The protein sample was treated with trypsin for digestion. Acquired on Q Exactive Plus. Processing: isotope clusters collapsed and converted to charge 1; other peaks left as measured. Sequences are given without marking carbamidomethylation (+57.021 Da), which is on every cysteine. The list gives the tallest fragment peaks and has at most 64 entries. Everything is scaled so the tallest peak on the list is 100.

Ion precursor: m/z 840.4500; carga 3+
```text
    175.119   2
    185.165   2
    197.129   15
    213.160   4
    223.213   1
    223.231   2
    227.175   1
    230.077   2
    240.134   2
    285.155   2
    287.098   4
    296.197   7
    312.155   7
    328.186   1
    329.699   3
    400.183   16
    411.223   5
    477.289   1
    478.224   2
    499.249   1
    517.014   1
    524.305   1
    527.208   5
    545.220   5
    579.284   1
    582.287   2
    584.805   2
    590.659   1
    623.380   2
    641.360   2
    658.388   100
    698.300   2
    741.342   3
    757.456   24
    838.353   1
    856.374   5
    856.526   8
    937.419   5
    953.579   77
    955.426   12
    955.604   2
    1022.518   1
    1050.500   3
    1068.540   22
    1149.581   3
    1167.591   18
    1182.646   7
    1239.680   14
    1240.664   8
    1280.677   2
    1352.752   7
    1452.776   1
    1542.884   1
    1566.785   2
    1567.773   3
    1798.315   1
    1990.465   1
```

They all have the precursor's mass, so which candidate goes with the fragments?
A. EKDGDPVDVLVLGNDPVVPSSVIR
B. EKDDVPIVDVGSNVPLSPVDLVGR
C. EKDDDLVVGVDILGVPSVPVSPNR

(A)

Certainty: 99%
Fragment ions: {"y1": 175.119, "int(VL-CO)": 185.165, "int(PV)": 197.129, "int(VL)": 213.160, "int(ND)": 230.077, "b2-H2O": 240.134, "int(LGN)": 285.155, "int(GND)": 287.098, "int(PVV)": 296.197, "int(DPV)": 312.155, "int(DVL)": 328.186, "y6^2+": 329.699, "int(LGND)": 400.183, "int(PVDV)": 411.223, "y9^2+": 477.289, "b9^2+": 478.224, "int(PVDVL)": 524.305, "b5-H2O": 527.208, "b5": 545.220, "int(PVDVLV)": 623.380, "y6-NH3": 641.360, "y6": 658.388, "b7": 741.342, "y7": 757.456, "b8-H2O": 838.353, "b8": 856.374, "y8": 856.526, "b9-H2O": 937.419, "y9": 953.579, "b9": 955.426, "b10-H2O": 1050.500, "b11-H2O": 1149.581, "b11": 1167.591, "y11": 1182.646, "y12": 1239.680, "b12": 1280.677, "y13": 1352.752, "b15": 1566.785}